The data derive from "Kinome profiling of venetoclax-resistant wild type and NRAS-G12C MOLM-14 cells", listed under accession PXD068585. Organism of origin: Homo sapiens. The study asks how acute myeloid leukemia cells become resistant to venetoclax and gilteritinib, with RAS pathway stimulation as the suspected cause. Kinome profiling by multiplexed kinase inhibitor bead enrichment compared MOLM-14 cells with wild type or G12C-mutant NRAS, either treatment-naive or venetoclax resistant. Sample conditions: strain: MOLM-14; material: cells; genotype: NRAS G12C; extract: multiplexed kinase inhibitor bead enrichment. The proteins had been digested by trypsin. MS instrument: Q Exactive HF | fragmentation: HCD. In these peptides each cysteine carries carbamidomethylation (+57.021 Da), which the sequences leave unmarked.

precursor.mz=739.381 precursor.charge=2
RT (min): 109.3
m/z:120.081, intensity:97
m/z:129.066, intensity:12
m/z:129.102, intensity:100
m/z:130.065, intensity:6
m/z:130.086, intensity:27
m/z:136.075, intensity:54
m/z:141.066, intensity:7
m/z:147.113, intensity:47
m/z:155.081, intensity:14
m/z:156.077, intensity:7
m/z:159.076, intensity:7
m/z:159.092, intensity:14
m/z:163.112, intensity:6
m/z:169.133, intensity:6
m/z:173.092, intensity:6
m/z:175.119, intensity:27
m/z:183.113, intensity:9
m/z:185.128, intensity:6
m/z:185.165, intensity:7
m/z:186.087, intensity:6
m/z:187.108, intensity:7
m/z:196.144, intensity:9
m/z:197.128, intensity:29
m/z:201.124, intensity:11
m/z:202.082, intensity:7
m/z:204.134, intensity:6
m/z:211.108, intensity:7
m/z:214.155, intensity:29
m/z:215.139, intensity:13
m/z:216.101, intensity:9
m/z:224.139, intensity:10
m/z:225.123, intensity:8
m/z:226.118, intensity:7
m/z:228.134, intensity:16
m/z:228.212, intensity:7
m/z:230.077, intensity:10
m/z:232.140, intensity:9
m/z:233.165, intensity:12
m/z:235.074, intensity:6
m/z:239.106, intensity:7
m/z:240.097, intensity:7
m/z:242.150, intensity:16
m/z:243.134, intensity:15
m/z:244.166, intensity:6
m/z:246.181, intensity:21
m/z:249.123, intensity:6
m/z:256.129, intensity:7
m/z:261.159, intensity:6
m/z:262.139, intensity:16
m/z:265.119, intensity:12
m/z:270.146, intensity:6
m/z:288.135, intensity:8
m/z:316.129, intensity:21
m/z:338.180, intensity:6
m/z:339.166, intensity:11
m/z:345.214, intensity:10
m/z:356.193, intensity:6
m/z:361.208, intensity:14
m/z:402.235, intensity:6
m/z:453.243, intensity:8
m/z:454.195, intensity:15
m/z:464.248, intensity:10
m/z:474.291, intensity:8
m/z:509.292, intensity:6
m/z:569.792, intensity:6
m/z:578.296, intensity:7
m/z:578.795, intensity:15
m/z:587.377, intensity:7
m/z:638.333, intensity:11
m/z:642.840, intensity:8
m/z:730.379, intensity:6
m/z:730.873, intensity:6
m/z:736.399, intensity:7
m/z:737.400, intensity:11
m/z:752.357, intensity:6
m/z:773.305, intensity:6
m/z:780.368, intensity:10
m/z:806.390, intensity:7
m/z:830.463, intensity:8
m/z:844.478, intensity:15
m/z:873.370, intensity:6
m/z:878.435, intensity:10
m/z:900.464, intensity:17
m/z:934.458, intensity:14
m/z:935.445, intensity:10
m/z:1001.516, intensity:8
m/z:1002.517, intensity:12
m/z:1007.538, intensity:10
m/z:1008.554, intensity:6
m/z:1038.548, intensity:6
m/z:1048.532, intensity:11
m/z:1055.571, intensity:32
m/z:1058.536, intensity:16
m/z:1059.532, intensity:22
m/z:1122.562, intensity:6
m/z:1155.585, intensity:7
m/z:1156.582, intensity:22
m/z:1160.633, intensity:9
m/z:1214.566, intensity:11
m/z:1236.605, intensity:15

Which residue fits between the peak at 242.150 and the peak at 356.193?
For a gap of 114.043, the match is asparagine (N), with residue mass 114.043.

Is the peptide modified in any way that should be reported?
None.

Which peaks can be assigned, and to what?
129.102 is y1-H2O | 130.086 is y1-NH3 | 136.075 is Y immonium | 147.113 is y1 | 214.155 is a2 | 224.139 is b2-H2O | 225.123 is b2-NH3 | 242.150 is b2 | 246.181 is y2 | 338.180 is b3-H2O | 339.166 is b3-NH3 | 356.193 is b3 | 361.208 is y3 | 454.195 is b4-NH3 | 474.291 is y4 | 587.377 is y5 | 730.379 is precursor-H2O++ | 730.873 is precursor-NH3++ | 844.478 is y7 | 873.370 is b7-H2O | 1007.538 is y8 | 1122.562 is y9 | 1214.566 is b10-H2O | 1236.605 is y10

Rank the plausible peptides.
QLNDYEQLLDVK (99%)

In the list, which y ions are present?
y1, y2, y3, y4, y5, y7, y8, y9 and y10.

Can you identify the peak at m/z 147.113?
m/z 147.113 is labelled y1, which refers to the last residue (K), charge 1+.

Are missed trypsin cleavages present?
No.

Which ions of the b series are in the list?
b2 and b3.